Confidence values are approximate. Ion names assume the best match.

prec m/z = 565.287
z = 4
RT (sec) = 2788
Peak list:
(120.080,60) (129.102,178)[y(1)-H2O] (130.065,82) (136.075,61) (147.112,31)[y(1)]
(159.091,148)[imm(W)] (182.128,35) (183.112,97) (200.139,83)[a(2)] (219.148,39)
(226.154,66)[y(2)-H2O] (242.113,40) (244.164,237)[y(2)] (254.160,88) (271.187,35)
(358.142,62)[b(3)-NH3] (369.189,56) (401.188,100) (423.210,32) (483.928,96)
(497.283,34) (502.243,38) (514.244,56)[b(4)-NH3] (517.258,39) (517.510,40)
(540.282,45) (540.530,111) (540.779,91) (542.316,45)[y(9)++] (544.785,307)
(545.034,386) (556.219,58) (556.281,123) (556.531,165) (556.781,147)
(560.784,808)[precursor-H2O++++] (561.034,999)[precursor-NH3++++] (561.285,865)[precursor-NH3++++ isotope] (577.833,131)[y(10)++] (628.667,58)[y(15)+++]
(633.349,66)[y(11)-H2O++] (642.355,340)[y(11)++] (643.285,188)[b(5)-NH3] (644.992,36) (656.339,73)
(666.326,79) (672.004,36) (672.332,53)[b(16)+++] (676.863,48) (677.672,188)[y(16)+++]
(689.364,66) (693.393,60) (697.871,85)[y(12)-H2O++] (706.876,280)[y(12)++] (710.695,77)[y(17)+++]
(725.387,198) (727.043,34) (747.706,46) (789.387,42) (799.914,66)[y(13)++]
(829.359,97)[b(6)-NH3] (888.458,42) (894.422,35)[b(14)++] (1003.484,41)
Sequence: QVM(+15.99)REWEEAERQAKNLPK
ID confidence: 99%
Formula: C96H156N30O31S
Calculated monoisotopic mass: 2257.1273 Da
Matched intensity: 62%
Bond coverage: 11 of 17
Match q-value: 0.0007
From protein: Amyloid-beta precursor protein (APP, P05067)
Protein's organism: Homo sapiens
Observed mass: 2257.119 Da
Residues the ladder does not order: R4-E5, E10-K14, N15-L16

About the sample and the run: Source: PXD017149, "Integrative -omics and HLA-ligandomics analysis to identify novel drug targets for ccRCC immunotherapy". Organism of origin: Homo sapiens. HLA ligandomics of clear cell renal cell carcinoma tumors, paired non-tumor kidney tissue and benign tissues was used to find tumor-exclusive HLA-presented peptides. These were intersected with ccRCC-enriched pathway genes from transcriptomics to propose immunotherapy targets. Recorded for this sample: material: tumor tissue; clinical group: clear cell renal cell carcinoma; extract: HLA class II peptides (Tü39 and L243 immunoprecipitation). Take into account that no protease digestion was applied to these peptides. Run on LTQ Orbitrap, fragmented with HCD.